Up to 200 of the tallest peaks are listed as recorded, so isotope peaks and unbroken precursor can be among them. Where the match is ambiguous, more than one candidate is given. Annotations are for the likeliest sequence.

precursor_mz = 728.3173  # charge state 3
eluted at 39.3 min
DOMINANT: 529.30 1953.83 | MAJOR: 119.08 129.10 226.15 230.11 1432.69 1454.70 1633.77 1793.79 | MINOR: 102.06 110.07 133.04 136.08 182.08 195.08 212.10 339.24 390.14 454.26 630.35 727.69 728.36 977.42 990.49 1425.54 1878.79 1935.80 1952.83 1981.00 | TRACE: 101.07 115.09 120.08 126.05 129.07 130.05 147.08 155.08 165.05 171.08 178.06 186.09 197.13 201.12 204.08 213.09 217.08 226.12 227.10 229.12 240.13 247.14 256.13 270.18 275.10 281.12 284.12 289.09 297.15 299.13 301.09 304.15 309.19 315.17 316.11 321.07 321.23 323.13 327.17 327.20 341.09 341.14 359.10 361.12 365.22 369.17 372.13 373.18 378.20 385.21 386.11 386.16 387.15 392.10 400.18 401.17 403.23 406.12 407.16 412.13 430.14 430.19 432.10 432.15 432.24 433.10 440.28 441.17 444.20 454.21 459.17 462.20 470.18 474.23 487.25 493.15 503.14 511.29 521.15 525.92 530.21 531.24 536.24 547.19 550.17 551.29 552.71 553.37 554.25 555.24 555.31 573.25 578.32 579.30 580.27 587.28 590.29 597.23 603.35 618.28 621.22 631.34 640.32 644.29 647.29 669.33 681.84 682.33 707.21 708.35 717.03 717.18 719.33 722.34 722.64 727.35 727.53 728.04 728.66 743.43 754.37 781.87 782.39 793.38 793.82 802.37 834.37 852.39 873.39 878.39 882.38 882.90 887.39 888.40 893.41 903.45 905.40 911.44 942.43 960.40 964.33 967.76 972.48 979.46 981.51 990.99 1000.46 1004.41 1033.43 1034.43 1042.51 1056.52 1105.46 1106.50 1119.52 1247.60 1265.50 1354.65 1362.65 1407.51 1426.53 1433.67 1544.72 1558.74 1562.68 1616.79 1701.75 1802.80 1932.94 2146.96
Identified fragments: immonium Q 101.07 | immonium E 102.06 | immonium C(cam) 133.04 | b2-H2O 212.10 | b2-NH3 213.09 | b2 230.11 | y3 304.15 | internal TPK-H2O 309.19 | internal ADK 315.17 | internal TPK 327.20 | internal PKL 339.24 | internal C(+57.02)AE 361.12 | b3-H2O 372.13 | internal AEAD 387.15 | b3 390.14 | internal C(+57.02)C(+57.02)A 392.10 | internal C(+57.02)AEA 432.15 | y4 432.24 | internal LTPK 440.28 | internal PKLD 454.26 | internal SC(+57.02)LT 462.20 | y5-H2O 511.29 | internal C(+57.02)C(+57.02)AE 521.15 | y5 529.30 | b4 550.17 | b10^2 597.23 | b5 621.22 | y6 630.35 | y13-H2O^2 708.35 | p-NH3^3 722.64 | y7 743.43 | y14^2 781.87 | y16-H2O^2 888.40 | y8 903.45 | y9-H2O 972.48 | y17^2 977.42 | y9 990.49 | y12 1362.65 | y14-H2O 1544.72 | y15 1633.77 | y16 1793.79 | y17-H2O 1935.80 | y17 1953.83
Peptide call: TQC(+57.02)C(+57.02)AEADKESC(+57.02)LTPKLDG (high, 99%)
Modifications: carbamidomethylation on C3, carbamidomethylation on C4 and carbamidomethylation on C12
Elemental formula: C86H143N25O35S3
Monoisotopic mass: 2181.9341 Da
Error: -1.8 ppm
Share of listed intensity explained: 38%
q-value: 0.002
Protein match: Albumin (Alb, P07724)
Location: 190-208

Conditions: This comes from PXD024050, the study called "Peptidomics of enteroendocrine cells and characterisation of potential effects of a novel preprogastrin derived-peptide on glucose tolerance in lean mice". Taxonomy: Mus musculus. Keep in mind that nobody digested this sample with a protease before measuring it. What were the spectra measured on? Q Exactive.